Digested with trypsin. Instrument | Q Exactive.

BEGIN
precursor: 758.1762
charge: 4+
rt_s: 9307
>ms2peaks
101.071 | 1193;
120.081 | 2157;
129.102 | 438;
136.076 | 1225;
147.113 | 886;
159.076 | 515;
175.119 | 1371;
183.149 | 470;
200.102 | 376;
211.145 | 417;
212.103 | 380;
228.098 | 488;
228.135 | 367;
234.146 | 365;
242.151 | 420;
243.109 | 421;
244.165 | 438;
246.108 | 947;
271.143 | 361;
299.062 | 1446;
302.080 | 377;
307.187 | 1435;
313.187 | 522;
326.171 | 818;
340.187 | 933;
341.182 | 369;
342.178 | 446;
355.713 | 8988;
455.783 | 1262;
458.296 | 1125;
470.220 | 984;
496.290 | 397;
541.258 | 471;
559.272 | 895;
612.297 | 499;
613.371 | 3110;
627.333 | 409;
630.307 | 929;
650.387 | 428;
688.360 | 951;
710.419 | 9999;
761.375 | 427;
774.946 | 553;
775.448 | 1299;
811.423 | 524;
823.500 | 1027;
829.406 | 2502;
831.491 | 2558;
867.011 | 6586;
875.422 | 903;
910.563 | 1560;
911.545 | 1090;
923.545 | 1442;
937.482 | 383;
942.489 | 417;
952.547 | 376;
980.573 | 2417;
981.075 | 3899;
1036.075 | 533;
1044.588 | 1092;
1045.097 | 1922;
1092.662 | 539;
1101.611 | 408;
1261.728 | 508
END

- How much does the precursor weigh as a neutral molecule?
  3028.676 Da, calculated as (m/z − 1.00728) × 4.

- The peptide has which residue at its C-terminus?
  Residue: arginine (R).

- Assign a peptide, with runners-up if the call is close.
  TGSLEAAQALQNLALMRPELVIPPVLER
Assignment confidence: 99%
Not ruled out: -

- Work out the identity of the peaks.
  y1: 175.119
y5: 613.371
y5(2+): 307.187
y6: 710.419
y6(2+): 355.713
y7: 823.500
y13(2+): 774.946
y14(2+): 831.491
y15(2+): 867.011
y16(2+): 923.545
y17(2+): 980.573
b2: 159.076
b3: 246.108
b6: 559.272
b7: 630.307
b9: 829.406
b10: 942.489
b3-18: 228.098
b4-18: 341.182
b5-18: 470.220
b6-18: 541.258
b7-18: 612.297
internal IP-28: 183.149
internal AQ: 200.102
internal IP: 211.145
internal NL: 228.135
internal LQ: 242.151
internal QN: 243.109
internal QAL: 313.187
internal PEL: 340.187
internal AAQA: 342.178
internal RPEL: 496.290
Imm-Q: 101.071
y17(2+) iso1: 981.075

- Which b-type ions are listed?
  b2, b3, b6, b7, b9 and b10.

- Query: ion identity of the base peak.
  The identity of the m/z 710.419 peak is y6: the last 6 residues (PPVLER), charge 1+.

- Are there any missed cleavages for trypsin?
  None present.